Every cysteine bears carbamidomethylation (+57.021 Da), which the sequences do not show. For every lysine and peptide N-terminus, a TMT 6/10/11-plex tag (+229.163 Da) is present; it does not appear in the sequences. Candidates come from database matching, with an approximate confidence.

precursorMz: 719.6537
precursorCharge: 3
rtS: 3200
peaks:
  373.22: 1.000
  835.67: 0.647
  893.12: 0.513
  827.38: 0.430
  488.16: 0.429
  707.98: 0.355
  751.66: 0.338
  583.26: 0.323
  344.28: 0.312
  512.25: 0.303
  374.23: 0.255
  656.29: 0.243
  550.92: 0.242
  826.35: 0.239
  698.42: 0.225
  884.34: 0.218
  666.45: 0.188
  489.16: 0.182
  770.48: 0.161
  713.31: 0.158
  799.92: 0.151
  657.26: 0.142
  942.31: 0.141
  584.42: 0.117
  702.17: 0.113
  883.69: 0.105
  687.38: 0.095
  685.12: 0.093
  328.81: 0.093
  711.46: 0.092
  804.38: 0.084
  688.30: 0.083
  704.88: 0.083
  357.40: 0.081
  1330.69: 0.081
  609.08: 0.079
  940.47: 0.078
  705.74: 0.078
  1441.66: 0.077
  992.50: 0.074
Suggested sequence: NPAADQNCDDGGGPADPTR
Est. probability: 99%
PTMs: only the fixed ones; Monoisotopic mass: 2155.9392 Da
Identified fragments:
- y3, 373.22
- b15^2+, 835.67
- b16^2+, 893.12
- y9, 827.38
- y4, 488.16
- b13^2+, 751.66
- b4, 583.26
- b1, 344.28
- b3, 512.25
- y3 iso1, 374.23
- y6, 656.29
- b8^2+, 550.92
- b6, 826.35
- b5, 698.42
- b16-H2O^2+ or b16-NH3^2+, 884.34
- y13^2+, 666.45
- y4 iso1, 489.16
- y8, 770.48
- y7, 713.31
- b14^2+, 799.92
- y10, 942.31
- b4 iso1, 584.42
- y6^2+, 328.81
- y7^2+, 357.40
- y12^2+, 609.08
- b7, 940.47
- y14-H2O, 1441.66

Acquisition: organism=Paratrimastix pyriformis. Sample conditions: material: cells; tmt channels: differential centrifugation subcellular fractions (LOPIT). Peptides were produced with trypsin as the protease. How were the spectra acquired? On Orbitrap Fusion, using CID. Low-resolution MS/MS; allow 0.5 m/z on fragment masses.